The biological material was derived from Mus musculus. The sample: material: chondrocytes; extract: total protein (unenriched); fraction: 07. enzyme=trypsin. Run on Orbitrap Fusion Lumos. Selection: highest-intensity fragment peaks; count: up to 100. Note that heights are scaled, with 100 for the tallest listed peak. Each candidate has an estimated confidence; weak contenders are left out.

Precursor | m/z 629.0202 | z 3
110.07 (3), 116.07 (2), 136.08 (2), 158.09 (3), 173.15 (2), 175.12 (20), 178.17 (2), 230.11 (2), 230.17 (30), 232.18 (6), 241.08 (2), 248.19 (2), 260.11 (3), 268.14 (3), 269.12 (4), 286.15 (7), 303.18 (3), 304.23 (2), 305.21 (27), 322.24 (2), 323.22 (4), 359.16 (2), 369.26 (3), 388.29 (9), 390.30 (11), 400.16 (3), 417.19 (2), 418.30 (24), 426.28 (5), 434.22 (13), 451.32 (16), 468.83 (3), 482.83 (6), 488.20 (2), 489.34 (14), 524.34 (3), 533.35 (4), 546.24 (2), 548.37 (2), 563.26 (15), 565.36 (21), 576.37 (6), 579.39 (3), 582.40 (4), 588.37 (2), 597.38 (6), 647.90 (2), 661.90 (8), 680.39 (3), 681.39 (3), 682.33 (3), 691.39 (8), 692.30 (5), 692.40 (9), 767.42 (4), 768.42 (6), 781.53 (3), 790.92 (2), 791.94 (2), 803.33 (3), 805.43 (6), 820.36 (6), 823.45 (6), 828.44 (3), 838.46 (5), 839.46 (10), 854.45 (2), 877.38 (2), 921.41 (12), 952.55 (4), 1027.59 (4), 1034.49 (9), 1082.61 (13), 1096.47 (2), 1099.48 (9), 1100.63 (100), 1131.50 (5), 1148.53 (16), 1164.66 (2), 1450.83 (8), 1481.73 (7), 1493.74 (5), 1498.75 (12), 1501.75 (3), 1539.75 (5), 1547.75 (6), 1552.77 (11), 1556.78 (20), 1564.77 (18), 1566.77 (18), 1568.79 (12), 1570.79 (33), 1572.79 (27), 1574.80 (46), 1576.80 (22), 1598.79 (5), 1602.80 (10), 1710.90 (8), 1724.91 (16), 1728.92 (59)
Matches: {"[TMTpro]-K[TMTpro]NLTQEEMQR": "secure"}
Mass error: +0.2 ppm; Matched intensity: 20%; Species: Mus musculus; Stretches of unproven order: none
Peak annotations:
* 158.09 = y1-NH3
* 175.12 = y1
* 286.15 = y2-NH3
* 303.18 = y2
* 305.21 = tag ion
* 369.26 = b1^2+
* 417.19 = y3-NH3
* 426.28 = b2^2+
* 434.22 = y3
* 482.83 = b3^2+
* 524.34 = b4-H2O^2+
* 533.35 = b4^2+
* 546.24 = y4-NH3
* 563.26 = y4
* 588.37 = b5-H2O^2+
* 597.38 = b5^2+
* 661.90 = b6^2+
* 692.30 = y5
* 791.94 = b8^2+
* 803.33 = y6-NH3
* 820.36 = y6
* 921.41 = y7
* 1034.49 = y8
* 1131.50 = y9-NH3
* 1148.53 = y9